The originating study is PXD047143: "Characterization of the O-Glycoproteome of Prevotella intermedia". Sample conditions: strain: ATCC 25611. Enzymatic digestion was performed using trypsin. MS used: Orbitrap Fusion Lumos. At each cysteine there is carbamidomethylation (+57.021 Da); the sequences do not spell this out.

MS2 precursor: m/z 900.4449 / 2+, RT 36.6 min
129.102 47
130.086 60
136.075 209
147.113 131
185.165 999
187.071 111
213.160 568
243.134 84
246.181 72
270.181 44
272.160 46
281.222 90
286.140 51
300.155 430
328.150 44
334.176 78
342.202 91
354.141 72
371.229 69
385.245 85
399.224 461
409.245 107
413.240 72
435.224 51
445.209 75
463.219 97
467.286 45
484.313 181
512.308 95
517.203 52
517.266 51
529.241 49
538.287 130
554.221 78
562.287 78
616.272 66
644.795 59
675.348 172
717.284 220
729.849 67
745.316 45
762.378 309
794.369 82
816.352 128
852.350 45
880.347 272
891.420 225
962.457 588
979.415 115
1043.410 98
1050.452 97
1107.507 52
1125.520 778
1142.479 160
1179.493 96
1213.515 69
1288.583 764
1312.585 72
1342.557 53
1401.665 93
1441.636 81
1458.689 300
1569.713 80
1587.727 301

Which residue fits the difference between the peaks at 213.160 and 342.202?
A gap of 129.042 fits glutamate (E), residue mass 129.043.

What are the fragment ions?
147.113 -> y1 +K | 246.181 -> y2 +V | 409.245 -> y3 +Y | 538.287 -> y4 +E | 675.348 -> y5 +H | 762.378 -> y6 +S | 891.420 -> y7 +E | 962.457 -> y8 +A | 1125.520 -> y9 +Y | 1288.583 -> y10 +Y | 644.795 -> y10++ | 1401.665 -> y11 +L | 1458.689 -> y12 +G | 729.849 -> y12++ | 1587.727 -> y13 +E | 794.369 -> y13++ | 213.160 -> b2 +VI | 342.202 -> b3 +E | 399.224 -> b4 +G | 512.308 -> b5 +L | 129.102 -> y1-H2O | 130.086 -> y1-NH3 | 1107.507 -> y9-H2O | 1569.713 -> y13-H2O | 185.165 -> a2 | 371.229 -> a4 | 484.313 -> a5 | 187.071 -> EG internal | 243.134 -> IE internal | 300.155 -> IEG internal | 334.176 -> GLY internal | 354.141 -> ESH internal | 413.240 -> IEGL internal | 463.219 -> EGLY internal | 517.203 -> SHEY internal | 529.241 -> HEYV internal | 136.075 -> immonium Y

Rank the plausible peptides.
{"VIEGLYYAESHEYVK": "99%"}